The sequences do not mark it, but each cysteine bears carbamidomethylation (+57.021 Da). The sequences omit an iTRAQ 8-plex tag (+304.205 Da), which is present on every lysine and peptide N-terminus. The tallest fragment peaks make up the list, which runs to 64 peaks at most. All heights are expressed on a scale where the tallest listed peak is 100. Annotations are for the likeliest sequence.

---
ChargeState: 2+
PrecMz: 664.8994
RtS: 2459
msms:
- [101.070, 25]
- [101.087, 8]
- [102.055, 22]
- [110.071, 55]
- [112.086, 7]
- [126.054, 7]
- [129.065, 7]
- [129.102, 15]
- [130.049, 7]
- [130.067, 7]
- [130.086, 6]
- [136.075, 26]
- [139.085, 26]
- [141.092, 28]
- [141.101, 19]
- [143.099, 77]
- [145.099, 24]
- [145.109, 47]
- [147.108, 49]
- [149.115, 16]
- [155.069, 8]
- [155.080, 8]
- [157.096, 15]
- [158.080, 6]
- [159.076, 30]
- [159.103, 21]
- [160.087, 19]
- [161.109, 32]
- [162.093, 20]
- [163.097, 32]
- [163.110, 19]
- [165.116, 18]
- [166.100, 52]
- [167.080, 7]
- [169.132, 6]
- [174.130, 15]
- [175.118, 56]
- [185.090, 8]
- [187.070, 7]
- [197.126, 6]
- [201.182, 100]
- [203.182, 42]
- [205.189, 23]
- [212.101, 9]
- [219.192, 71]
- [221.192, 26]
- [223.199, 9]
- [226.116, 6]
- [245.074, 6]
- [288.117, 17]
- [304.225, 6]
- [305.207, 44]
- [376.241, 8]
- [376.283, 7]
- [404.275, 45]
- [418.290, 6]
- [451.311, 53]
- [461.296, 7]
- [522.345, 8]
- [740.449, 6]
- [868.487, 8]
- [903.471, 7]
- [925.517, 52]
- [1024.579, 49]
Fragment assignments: y1 = 175.118 | y10 = 925.517 | b1 = 404.275 | tag ion = 305.207 | y9 = 868.487 | b2 = 461.296 | imm R-NH3 = 112.086 | a1 = 376.283
Ranking: {"VGPNLGGVVGR": "fairly confident"}
PTMs: only the fixed ones; Formula: C51[13C]7H101N18[15N]O16; Calculated monoisotopic mass: 1327.7879 Da; Error: -2.7 ppm; Intensity explained: 15%; Bond coverage: 3 of 10; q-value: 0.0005; Protein match: Cytochrome c-1 (Cyt-c-d, P04657); Precursor neutral mass: 1327.784 Da; Residues the ladder does not order: P3-G10

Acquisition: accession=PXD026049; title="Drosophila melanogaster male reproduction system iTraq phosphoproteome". The sample comes from Drosophila melanogaster. Recorded for this sample: material: male reproductive system (testis, accessory gland, ejaculatory duct, ejaculatory bulb); extract: TiO2 phosphopeptide enrichment; mixed conditions: Wolbachia wMel-infected and uninfected males, 3 replicates each. The enzyme used for digestion was trypsin. The measurements used Q Exactive HF as the mass spectrometer and HCD for fragmentation.